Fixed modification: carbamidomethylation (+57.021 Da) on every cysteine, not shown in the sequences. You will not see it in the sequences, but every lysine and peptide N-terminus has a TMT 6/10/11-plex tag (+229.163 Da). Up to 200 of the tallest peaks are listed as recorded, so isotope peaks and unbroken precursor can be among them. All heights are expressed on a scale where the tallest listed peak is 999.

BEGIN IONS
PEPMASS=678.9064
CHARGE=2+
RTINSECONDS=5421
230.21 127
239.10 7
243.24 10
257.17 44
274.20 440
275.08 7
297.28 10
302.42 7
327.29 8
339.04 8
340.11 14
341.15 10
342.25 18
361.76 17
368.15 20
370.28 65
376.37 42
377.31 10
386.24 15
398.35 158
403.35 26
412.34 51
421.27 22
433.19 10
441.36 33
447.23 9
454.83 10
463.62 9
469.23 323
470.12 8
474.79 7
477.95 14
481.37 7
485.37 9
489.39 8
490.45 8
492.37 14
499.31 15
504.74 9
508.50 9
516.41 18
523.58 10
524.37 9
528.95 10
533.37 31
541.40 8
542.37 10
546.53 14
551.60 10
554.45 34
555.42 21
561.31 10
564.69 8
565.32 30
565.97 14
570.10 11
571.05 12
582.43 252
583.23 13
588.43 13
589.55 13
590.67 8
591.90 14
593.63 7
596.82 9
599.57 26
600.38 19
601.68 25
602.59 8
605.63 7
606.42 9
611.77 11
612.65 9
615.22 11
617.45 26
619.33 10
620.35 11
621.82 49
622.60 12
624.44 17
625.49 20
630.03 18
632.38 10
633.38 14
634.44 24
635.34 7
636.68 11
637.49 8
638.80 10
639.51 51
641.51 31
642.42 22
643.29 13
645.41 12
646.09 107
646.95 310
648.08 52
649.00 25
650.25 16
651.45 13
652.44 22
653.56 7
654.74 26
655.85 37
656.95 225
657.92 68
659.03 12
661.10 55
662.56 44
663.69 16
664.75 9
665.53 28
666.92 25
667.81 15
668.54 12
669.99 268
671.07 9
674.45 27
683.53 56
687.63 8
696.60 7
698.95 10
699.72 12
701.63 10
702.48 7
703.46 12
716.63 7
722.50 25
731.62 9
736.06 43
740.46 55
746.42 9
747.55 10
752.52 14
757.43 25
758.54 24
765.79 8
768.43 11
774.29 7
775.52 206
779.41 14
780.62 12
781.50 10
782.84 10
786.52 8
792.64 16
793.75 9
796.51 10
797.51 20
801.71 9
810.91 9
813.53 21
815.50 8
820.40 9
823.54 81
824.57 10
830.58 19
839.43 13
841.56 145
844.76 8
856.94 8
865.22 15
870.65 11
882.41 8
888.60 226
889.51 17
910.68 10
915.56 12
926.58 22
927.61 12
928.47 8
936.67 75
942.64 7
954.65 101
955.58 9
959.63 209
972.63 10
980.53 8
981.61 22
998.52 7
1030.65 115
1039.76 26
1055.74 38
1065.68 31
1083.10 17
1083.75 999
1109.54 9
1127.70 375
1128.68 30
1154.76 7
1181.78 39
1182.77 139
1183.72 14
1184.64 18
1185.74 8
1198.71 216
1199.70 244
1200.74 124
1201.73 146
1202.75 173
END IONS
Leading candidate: PAALTGTLEVR (high, 99%)
Chemical formula: C57[13C]4H106N15[15N]O18 | Taxon: Homo sapiens | Precursor neutral mass: 1355.798 Da
Fragment matches: 1083.75 is b9 | 274.20 is y2 | 469.23 is b3 | 669.99 is precursor-H2O++ | 582.43 is b4 | 888.60 is y8 | 959.63 is y9 | 775.52 is y7 | 398.35 is b2 | 841.56 is b7 | 1182.77 is b10 | 1030.65 is y10 | 954.65 is b8 | 823.54 is b7-H2O | 936.67 is b8-H2O | 370.28 is a2 | 683.53 is b5 | 740.46 is b6 | 257.17 is y2-NH3 | 1055.74 is a9 | 554.45 is a4 | 441.36 is a3 | 1065.68 is b9-H2O | 665.53 is b5-H2O | 674.45 is y6 | 403.35 is y3 | 617.45 is y5 | 757.43 is y7-H2O | 722.50 is b6-H2O | 813.53 is a7 | 889.51 is y8 13C | 1183.72 is b10 13C | 583.23 is b4 13C | 824.57 is b7-H2O 13C | 955.58 is b8 13C | 470.12 is b3 13C

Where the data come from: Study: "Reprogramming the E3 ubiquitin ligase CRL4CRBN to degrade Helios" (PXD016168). Sample organism: Homo sapiens. Recorded for this sample: run type: fraction series; strain: Jurkat; material: cells; health: T-cell acute lymphoblastic leukemia cell line; time: 4 hours; tmt channels: vehicle (DMSO) x3, ALV1 1 µM, ALV2 1 µM; fraction: 23. For digestion, trypsin was used. Measured on Orbitrap Fusion Lumos (CID). Expect fragment mass errors of up to 0.5 m/z.